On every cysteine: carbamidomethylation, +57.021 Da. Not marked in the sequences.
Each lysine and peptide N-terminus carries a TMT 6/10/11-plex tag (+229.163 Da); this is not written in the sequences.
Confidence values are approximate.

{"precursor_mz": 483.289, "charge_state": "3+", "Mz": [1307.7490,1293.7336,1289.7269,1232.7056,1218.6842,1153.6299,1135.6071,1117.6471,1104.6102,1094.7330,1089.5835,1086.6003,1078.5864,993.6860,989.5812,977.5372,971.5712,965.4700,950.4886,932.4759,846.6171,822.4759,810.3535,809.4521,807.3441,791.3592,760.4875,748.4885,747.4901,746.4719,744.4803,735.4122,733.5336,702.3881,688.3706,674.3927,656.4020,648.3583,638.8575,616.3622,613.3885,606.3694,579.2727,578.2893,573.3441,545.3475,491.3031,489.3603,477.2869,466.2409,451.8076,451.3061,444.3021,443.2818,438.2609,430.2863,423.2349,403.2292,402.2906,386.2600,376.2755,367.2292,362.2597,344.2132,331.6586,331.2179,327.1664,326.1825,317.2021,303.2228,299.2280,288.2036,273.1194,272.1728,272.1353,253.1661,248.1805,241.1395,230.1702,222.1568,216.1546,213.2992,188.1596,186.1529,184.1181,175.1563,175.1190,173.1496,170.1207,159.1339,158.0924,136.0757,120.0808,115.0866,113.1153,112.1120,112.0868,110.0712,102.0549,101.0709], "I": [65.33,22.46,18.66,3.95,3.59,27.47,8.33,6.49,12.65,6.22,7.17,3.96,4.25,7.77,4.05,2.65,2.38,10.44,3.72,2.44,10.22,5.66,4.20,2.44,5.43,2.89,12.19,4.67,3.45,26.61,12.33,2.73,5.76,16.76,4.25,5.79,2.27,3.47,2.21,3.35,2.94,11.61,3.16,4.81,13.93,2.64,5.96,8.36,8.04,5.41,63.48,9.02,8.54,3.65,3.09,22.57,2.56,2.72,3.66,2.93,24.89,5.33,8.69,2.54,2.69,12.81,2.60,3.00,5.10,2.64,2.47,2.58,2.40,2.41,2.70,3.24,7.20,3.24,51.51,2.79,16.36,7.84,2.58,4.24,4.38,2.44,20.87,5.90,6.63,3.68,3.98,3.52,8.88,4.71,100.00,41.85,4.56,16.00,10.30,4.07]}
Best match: TLEELAWK [strong]
Formula: C62[13C]8H112N12[15N]2O18 | Calculated monoisotopic mass: 1446.8488 Da | Explained intensity: 21% | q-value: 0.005 | From protein: Protein FAM184A (FAM184A, Q8NB25) | Position in protein: 482-489 | Species: Homo sapiens
Marked peaks: 376.2755 -> y1 +K, 317.2021 -> y3++ +AW, 746.4719 -> y4 +L, 438.2609 -> y5++ +E, 1117.6471 -> y7 +LE, 331.2179 -> b1 +T, 444.3021 -> b2 +L, 573.3441 -> b3 +E, 702.3881 -> b4 +E, 616.3622 -> y3-NH3, 303.2228 -> a1, 545.3475 -> a3, 674.3927 -> a4, 477.2869 -> precursor-H2O+++, 102.0549 -> imm(E), 230.1702 -> cleaved tag

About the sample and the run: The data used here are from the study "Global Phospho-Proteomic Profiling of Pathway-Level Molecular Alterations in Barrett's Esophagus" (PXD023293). This sample is of Homo sapiens origin. Sample details: material: esophageal biopsy; multiplexed: Barrett's esophagus, paired adjacent normal and non-Barrett's control biopsies. Proteins were digested with trypsin. Instrument for these spectra: Q Exactive HF-X. Charge deconvolution was applied to those fragments whose charge was readable.